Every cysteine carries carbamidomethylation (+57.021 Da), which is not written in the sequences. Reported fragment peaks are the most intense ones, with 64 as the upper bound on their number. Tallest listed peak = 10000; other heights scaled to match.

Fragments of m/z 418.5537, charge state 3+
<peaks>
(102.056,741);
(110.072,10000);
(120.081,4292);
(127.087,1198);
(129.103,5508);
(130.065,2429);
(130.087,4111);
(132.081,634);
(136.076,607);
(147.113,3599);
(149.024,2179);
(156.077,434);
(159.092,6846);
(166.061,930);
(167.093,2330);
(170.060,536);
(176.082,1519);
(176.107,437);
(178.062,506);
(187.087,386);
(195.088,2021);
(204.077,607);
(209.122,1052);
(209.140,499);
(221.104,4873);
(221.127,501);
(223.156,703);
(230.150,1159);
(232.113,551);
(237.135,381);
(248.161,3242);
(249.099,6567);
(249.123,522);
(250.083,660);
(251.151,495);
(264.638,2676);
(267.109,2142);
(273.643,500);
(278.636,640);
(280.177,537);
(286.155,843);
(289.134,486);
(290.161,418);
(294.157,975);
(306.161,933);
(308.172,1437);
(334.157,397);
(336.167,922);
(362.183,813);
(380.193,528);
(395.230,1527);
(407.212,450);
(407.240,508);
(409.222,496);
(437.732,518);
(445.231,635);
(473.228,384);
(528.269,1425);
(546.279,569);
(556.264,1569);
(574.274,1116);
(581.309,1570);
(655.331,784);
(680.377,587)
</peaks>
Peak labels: 147.113 y1 +K, 248.161 y2 +T, 395.230 y3 +F, 581.309 y4 +W, 680.377 y5 +V, 409.222 y6 2+ +H, 437.732 y7 2+ +G, 267.109 b2 +EH, 380.193 b3 +I, 574.274 b5 +GH, 129.103 y1-H2O, 130.087 y1-NH3, 230.150 y2-H2O, 249.099 b2-H2O, 362.183 b3-H2O, 556.264 b5-H2O, 278.636 b5-H2O 2+, 655.331 b6-H2O, 102.056 a1, 546.279 a5, 167.093 internal-GH-CO, 195.088 internal-GH, 209.140 internal-HV-CO, 221.127 internal-FT-CO, 223.156 internal-HI-CO, 237.135 internal-HV, 249.123 internal-FT, 251.151 internal-HI, 286.155 internal-VW, 294.157 internal-GHV, 306.161 internal-WF-CO, 308.172 internal-HIG, 334.157 internal-WF, 407.240 internal-IGHV, 445.231 internal-HIGH, 110.072 immonium H, 120.081 immonium F, 159.092 immonium W
Best candidate: EHIGHVWFTK, 0.99
Modified residues: none | Mass error: +3.2 ppm | Share of listed intensity explained: 73% | Bond coverage: 8 of 9 | Protein match: Lipocalin/cytosolic fatty-acid binding domain-containing protein (LOC100050100, A0A9L0RPN5) | Protein positions: 114-123 | Residues whose order the peaks leave open: E1-H2

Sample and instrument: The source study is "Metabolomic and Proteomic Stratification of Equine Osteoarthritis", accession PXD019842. The sample was obtained from Equus caballus. Experimental condition: material: synovial fluid; extract: native (no depletion). Digestion was done with trypsin. Run on Q Exactive.